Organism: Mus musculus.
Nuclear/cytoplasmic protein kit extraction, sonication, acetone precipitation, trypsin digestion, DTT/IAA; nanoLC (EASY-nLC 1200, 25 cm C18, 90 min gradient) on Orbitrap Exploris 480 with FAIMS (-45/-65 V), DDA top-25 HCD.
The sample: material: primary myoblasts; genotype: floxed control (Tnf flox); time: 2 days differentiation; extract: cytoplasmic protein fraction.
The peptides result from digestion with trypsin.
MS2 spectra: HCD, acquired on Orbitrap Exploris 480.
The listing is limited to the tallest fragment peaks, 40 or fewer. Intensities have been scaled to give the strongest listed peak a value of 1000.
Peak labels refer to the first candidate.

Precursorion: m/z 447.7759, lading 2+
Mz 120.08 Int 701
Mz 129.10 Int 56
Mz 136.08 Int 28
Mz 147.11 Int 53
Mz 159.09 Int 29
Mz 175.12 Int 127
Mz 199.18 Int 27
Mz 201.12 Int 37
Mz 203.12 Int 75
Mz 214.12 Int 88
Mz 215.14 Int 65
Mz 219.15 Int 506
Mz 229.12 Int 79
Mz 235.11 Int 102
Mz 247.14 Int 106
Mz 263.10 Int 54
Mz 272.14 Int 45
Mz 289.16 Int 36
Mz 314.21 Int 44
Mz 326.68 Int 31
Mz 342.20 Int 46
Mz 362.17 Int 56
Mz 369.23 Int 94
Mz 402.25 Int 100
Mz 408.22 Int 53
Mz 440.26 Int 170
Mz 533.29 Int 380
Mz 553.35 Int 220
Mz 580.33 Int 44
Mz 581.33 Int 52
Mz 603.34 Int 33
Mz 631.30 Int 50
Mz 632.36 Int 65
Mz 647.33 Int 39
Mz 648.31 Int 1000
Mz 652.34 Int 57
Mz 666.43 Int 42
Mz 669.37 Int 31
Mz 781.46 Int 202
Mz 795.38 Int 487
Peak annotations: {"y5": 553.35, "y7": 781.46, "y4": 440.26, "y1": 175.12, "y3": 369.23, "b2": 229.12, "b3": 342.20, "a3": 314.21, "y6": 666.43, "a2": 201.12}
Likeliest peptide: IN[+0.9840]LIAPPR [99%]
Chemical formula: C41H71N11O11; Precursor mass error: +4.2 ppm; Matched intensity: 19%; Organism: Mus musculus; Observed mass: 893.537 Da; Residues the ladder does not order: none